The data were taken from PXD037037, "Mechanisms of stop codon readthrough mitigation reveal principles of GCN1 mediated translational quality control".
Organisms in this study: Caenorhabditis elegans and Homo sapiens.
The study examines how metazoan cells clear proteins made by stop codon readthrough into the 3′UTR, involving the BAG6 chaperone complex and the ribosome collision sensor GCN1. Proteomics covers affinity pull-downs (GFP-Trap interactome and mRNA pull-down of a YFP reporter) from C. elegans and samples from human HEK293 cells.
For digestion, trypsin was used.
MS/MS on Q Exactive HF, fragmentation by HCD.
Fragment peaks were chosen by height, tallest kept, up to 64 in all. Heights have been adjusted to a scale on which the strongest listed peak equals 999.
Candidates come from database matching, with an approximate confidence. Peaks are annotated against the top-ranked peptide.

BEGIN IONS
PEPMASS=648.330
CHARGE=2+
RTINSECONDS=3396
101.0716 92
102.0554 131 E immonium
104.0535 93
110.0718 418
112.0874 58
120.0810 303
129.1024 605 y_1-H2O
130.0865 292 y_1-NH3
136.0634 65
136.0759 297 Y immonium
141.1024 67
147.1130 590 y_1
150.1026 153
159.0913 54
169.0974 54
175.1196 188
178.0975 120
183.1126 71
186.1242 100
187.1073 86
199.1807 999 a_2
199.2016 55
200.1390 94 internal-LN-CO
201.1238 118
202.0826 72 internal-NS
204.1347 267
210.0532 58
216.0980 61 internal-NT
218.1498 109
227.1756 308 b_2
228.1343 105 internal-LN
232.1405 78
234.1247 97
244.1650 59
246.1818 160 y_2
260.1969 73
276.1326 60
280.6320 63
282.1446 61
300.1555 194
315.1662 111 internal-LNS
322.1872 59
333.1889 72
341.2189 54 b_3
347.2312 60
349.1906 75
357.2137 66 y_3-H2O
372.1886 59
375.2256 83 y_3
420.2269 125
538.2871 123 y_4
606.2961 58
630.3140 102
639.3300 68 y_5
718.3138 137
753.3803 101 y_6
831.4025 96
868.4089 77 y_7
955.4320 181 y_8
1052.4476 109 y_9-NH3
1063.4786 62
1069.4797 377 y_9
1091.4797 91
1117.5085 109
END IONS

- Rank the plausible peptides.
  - ILNSDNTYEVK: secure

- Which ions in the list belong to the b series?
  b2 and b3.

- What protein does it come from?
  Calreticulin (crt-1, P27798, Caenorhabditis elegans), residues 170 to 180.

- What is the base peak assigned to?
  m/z 199.1807, ion a_2, the first 2 residues (IL), charge 1+, minus CO.

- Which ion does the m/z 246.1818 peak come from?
  That's y_2 at m/z 246.1818, in other words the last 2 residues (VK), charge 1+.